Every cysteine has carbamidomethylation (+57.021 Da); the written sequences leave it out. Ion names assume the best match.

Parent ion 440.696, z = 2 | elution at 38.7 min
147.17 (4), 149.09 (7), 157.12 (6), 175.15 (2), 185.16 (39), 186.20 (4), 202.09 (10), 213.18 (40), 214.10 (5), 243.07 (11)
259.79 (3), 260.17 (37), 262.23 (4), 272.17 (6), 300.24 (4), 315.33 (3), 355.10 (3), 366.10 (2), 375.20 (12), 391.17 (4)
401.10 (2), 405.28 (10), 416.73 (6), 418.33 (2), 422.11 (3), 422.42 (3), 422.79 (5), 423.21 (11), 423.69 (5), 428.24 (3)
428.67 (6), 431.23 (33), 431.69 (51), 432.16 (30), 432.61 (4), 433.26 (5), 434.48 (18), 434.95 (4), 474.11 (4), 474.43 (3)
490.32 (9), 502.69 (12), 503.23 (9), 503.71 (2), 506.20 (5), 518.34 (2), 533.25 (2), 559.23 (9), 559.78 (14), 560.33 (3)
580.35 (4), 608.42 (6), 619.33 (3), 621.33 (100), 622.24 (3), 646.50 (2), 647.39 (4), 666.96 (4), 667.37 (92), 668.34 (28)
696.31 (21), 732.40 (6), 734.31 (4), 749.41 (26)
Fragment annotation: y1 +K 147.17 | y2 +D 262.23 | y4 +DI 490.32 | y5 +M 621.33 | y6 +Q 749.41 | b2 +MQ 260.17 | b3 +M 391.17 | b4 +D 506.20 | b5 +I 619.33 | b6 +D 734.31 | y6-NH3 732.40 | b2-NH3 243.07 | y3 or y6^2 375.20 | p-H2O^2 431.69 | y5 M+1 622.24
Rank 1: MQMDIDK
Match confidence: almost certain, 99%
Elemental formula: C35H61N9O13S2 | Explained intensity: 35% | Cleavages seen: 6 of 6 | Protein match: Pyruvate kinase (AB1Y20_000413, A0AB34K904) | Position in protein: 372-378 | Organism: Prymnesium parvum

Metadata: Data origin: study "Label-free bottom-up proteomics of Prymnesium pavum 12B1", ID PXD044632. This one is from Prymnesium parvum. Sample conditions: strain: 12B1; material: lyophilized cell pellet; extract: tryptic peptides (urea/SDS lysate). Protease: trypsin. Setup: Orbitrap Fusion, CID. Fragments were measured at unit resolution, so match them within 0.5 m/z.